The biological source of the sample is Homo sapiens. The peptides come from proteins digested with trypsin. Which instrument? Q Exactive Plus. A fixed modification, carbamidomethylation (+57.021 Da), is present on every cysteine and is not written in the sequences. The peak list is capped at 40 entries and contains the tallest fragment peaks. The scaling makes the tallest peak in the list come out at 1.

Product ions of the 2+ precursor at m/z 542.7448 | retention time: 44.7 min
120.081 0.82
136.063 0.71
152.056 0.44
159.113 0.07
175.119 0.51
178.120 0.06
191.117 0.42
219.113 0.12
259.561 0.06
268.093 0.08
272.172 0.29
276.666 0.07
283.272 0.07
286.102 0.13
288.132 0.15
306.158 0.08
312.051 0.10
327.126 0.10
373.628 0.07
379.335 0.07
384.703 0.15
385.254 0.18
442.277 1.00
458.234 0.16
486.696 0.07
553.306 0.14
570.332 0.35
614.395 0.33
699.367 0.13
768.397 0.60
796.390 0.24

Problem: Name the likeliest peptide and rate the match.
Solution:
#1 AFS(ph)EQGPLR	very high

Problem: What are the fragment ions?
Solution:
mz,ion
175.119,y(1)
385.254,y(3)
442.277,y(4)
570.332,y(5)
699.367,y(6)
219.113,b(2)
553.306,y(5)-NH3
768.397,y(7)-H3PO4
384.703,y(7)-H3PO4 2+
458.234,y(8)-H3PO4 2+
288.132,b(3)-H3PO4
191.117,a(2)
120.081,imm(F)

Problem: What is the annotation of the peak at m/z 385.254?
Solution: Ion: y(3). m/z: 385.254. Corresponds to the last 3 residues (PLR), charge 1+.